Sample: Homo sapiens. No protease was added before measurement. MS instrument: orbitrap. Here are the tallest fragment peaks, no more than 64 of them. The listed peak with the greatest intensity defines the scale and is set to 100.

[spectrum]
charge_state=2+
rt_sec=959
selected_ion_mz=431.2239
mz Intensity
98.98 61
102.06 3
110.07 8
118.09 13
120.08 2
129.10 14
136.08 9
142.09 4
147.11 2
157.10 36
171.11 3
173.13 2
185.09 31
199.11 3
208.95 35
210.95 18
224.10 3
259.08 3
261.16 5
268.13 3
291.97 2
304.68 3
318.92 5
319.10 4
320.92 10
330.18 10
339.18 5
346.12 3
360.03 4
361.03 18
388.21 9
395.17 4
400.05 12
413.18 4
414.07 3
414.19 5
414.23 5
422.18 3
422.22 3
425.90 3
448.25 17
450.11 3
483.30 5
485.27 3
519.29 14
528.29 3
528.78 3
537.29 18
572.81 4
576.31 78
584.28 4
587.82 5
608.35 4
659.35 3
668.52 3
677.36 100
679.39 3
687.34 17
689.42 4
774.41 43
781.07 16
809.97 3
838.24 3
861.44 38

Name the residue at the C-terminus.
Valine, V.

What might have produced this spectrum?
SPTGASRSV 99%

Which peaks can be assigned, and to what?
118.09 = y1 +V, 448.25 = y4 +SRS, 519.29 = y5 +A, 576.31 = y6 +G, 677.36 = y7 +T, 339.18 = y7++, 774.41 = y8 +P, 185.09 = b2 +SP, 414.19 = b5 +TGA, 659.35 = y7-H2O, 330.18 = y7-H2O++, 268.13 = b3-H2O, 157.10 = a2, 422.22 = precursor-H2O++, 861.44 = precursor, 171.11 = int PT-CO, 199.11 = int PT

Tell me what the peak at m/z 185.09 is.
m/z 185.09 represents b2, namely the first 2 residues (SP), charge 1+.

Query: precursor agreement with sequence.
The error is -2.3 ppm, given a calculated m/z of 431.2249.

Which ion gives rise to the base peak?
m/z 677.36 is identified as y7, representing the last 7 residues (TGASRSV), charge 1+.